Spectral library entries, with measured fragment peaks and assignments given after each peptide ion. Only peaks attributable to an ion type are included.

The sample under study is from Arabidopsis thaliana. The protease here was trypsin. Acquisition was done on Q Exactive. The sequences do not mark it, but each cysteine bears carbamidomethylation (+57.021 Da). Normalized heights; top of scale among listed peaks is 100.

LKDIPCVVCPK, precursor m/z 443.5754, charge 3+
1) 129.103 / 50 [y1-18]
2) 130.087 / 8 [y1-17]
3) 133.044 / 30 [immonium C(cam)]
4) 147.113 / 30 [y1]
5) 226.156 / 18 [y2-18]
6) 242.188 / 8 [b2]
7) 244.167 / 100 [y2]
8) 357.214 / 33 [b3]
9) 404.199 / 45 [y3]
10) 470.299 / 27 [b4]
11) 503.267 / 51 [y4]
12) 602.337 / 43 [y5]
13) 762.365 / 20 [y6]
Posterior probability: 0.99

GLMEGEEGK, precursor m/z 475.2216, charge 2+
1) 129.103 / 100 [y1-18]
2) 130.087 / 42 [y1-17]
3) 143.119 / 51 [a2]
4) 147.114 / 71 [y1]
5) 171.114 / 15 [b2]
6) 204.136 / 19 [y2]
7) 315.169 / 9 [y3-18]
8) 333.180 / 11 [y3]
9) 519.245 / 26 [y5]
10) 648.287 / 30 [y6]
11) 779.328 / 25 [y7]
Posterior probability: 0.99

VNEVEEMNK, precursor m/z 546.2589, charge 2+
1) 129.103 / 100 [y1-18]
2) 130.087 / 28 [y1-17]
3) 147.114 / 60 [y1]
4) 186.125 / 16 [a2]
5) 197.094 / 37 [b2-17]
6) 214.121 / 62 [b2]
7) 261.157 / 51 [y2]
8) 326.140 / 24 [b3-17]
9) 343.165 / 45 [b3]
10) 358.164 / 17 [internal-EVE]
11) 392.198 / 49 [y3]
12) 521.243 / 38 [y4]
13) 632.282 / 18 [y5-18]
14) 650.285 / 85 [y5]
15) 749.355 / 68 [y6]
16) 878.396 / 56 [y7]
17) 992.440 / 46 [y8]
Posterior probability: 0.99